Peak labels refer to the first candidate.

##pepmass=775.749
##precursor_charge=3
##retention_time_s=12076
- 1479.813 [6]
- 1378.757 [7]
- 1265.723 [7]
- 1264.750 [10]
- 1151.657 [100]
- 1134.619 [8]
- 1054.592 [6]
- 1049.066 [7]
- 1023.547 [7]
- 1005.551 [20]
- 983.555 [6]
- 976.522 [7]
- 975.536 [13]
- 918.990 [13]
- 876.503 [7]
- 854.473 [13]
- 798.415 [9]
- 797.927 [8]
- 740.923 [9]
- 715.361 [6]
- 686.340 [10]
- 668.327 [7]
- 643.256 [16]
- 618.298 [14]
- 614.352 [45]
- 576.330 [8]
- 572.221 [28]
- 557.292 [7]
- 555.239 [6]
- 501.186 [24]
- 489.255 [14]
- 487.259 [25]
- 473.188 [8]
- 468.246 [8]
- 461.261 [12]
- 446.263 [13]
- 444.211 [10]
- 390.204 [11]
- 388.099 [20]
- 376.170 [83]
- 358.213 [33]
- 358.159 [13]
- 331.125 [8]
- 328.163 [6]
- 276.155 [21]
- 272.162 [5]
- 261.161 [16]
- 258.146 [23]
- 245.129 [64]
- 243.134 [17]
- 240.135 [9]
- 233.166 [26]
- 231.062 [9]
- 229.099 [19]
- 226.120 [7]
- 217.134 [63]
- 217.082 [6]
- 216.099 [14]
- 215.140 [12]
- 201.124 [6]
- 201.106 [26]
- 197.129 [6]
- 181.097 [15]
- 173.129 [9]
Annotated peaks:
276.155,y2 +EK
446.263,y4 +GL
614.352,y6 +PA
983.555,y9 +NRV
1054.592,y10 +A
1151.657,y11 +P
576.330,y11 2+
1264.750,y12 +L
1378.757,y13 +N
1479.813,y14 +T
797.927,y15 2+ +D
854.473,y16 2+ +L
918.990,y17 2+ +E
975.536,y18 2+ +L
1049.066,y19 2+ +F
229.099,b2 +MP
376.170,b3 +F
489.255,b4 +L
618.298,b5 +E
258.146,y2-H2O
1134.619,y11-NH3
358.159,b3-H2O
201.106,a2
461.261,a4
197.129,VP internal
215.140,LE-CO internal
216.099,TN internal
217.082,DT internal
217.134,PF-CO internal
226.120,PAG internal
233.166,FL-CO internal
243.134,LE internal
245.129,PF internal
261.161,FL internal
331.125,DTN internal
358.213,PFL internal
390.204,FLE internal
444.211,LDTN internal
468.246,PAGLE internal
715.361,PFLELD internal
Best hit: MPFLELDTNLPANRVPAGLEK
Conf.: very high, 99%
Alternative assignments: -
PTMs: none
Molecular formula: C104H169N27O31S
Monoisotopic mass: 2324.2199 Da
Bonds covered: 14 of 20
Neutral mass: 2324.225 Da
Order not fixed by the main ion series: M1-P2, N13-V15, P16-A17, G18-L19, E20-K21

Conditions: This one is from Homo sapiens. Experimental condition: material: cell line; strain: CAOV3. Digestion was done with trypsin. Fragmented using HCD.